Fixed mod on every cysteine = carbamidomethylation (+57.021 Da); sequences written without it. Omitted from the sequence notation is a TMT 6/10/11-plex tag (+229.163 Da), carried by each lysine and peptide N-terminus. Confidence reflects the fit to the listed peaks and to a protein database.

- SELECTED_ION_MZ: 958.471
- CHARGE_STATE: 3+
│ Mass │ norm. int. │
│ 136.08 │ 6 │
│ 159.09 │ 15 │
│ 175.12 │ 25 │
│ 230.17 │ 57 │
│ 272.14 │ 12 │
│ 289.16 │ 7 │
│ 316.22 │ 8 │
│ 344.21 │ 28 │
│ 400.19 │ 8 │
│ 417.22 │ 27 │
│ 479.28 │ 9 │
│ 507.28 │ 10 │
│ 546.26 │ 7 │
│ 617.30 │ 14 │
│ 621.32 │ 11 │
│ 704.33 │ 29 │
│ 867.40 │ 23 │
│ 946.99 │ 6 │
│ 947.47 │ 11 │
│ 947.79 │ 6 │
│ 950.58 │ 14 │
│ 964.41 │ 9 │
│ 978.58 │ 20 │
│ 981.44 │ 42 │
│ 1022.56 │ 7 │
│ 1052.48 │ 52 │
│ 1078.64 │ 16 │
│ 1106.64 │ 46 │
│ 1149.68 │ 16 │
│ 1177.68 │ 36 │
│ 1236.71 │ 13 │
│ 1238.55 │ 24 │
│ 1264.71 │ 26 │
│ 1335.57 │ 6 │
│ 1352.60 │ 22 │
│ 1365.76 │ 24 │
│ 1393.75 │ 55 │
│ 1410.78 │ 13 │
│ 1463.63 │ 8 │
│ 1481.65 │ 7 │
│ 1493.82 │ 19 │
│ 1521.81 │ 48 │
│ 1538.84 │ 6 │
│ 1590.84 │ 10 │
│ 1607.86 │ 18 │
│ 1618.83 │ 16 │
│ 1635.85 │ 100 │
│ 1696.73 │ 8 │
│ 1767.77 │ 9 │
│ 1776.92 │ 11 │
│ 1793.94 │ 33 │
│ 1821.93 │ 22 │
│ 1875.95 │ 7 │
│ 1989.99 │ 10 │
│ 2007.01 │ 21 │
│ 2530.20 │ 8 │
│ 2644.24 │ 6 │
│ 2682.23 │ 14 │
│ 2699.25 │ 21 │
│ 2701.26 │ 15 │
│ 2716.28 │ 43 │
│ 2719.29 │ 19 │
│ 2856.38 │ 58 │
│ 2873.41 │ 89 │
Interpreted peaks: 175.12: y1, 289.16: y2, 417.22: y3, 546.26: y4, 617.30: y5, 704.33: y6, 867.40: y7, 981.44: y8, 1052.48: y9, 1238.55: y10, 1352.60: y11, 1696.73: y14, 1767.77: y15, 2530.20: y19, 344.21: b1, 507.28: b2, 621.32: b3, 978.58: b4, 1106.64: b5, 1177.68: b6, 1264.71: b7, 1393.75: b8, 1521.81: b9, 1635.85: b10, 1821.93: b11, 946.99: b12++, 2007.01: b13, 272.14: y2-NH3, 400.19: y3-NH3, 964.41: y8-NH3, 1335.57: y11-NH3, 1463.63: y12-NH3, 1618.83: b10-NH3, 1875.95: b12-NH3, 1989.99: b13-NH3, 316.22: a1, 479.28: a2, 950.58: a4, 1078.64: a5, 1149.68: a6, 1236.71: a7, 1365.76: a8, 1493.82: a9, 1607.86: a10, 1793.94: a11, 2873.41: p, 136.08: imm Y, 159.09: imm W, 230.17: tag ion
Candidates, best first:
- NYNKQASEQNWANYSAEQNR	secure, 99%
Chemical formula: C117[13C]8H187N35[15N]2O41; Monoisotopic mass: 2872.3894 Da; Intensity explained: 82%; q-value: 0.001; Protein match: Gap junction alpha-1 protein (GJA1, P17302); Protein's organism: Homo sapiens; Precursor neutral mass: 2872.391 Da; Order not fixed by the main ion series: none

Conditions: organism=Homo sapiens. Sample details: strain: iPSC line with NKX2-1 GFP and SFTPC tdTomato reporters; material: iPSC-derived alveolar epithelial type 2 cells; genotype: doxycycline-inducible KRAS G12D in AAVS1; extract: whole proteome; tmt mix: doxycycline vs vehicle. Digest: trypsin. Measured on Q Exactive HF-X. Peaks come from MaxQuant's processed lists, in which most multiply charged fragments are given as 1+.